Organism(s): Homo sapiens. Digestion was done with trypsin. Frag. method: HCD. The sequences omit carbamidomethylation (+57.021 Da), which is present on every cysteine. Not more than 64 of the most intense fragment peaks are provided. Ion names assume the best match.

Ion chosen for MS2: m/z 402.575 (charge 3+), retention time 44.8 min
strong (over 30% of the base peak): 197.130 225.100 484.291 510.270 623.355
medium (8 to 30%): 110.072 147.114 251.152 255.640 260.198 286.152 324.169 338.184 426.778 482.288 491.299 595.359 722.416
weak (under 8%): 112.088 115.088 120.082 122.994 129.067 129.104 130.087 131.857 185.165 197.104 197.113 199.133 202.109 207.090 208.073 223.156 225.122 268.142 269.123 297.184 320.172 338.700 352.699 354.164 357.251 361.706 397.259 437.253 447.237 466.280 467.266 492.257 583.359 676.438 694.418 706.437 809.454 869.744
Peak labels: y1 +K 147.11, y2 +I 260.20, y3 +H 397.26, y3^2+ 199.13, y4 +S 484.29, y5 +V 583.36, y7^2+ +RL 426.78, y8^2+ +E 491.30, b2 +(pyro)-QL 225.12, b3 +E 354.16, b4 +R 510.27, b4^2+ 255.64, b5 +L 623.36, b6 +V 722.42, b7 +S 809.45, y1-H2O 129.10, y1-NH3 130.09, y4-H2O 466.28, y4-NH3 467.27, y8-H2O^2+ 482.29, b4-H2O 492.26, a2 197.13, a5 595.36, internal-SH-CO 197.10, internal-SH-H2O 207.09, internal-HI-CO 223.16, internal-SH 225.10, internal-HI 251.15, internal-ER-H2O 268.14, internal-ER 286.15, internal-SHI-H2O 320.17, internal-VSH 324.17, internal-SHI 338.18, internal-LVSH 437.25, immonium H 110.07, immonium R-NH3 112.09
Candidates:
* (pyro)-QLERLVSHIK [almost certain, 99%]
Elemental formula: C54H92N16O15 | Calculated monoisotopic mass: 1204.6928 Da | Protein match: Ret finger protein-like 3 (RFPL3, O75679) | Residues: 95-104 | Protein's organism: Homo sapiens | Precursor neutral mass: 1204.703 Da | Order not shown by the fragments: Q1-L2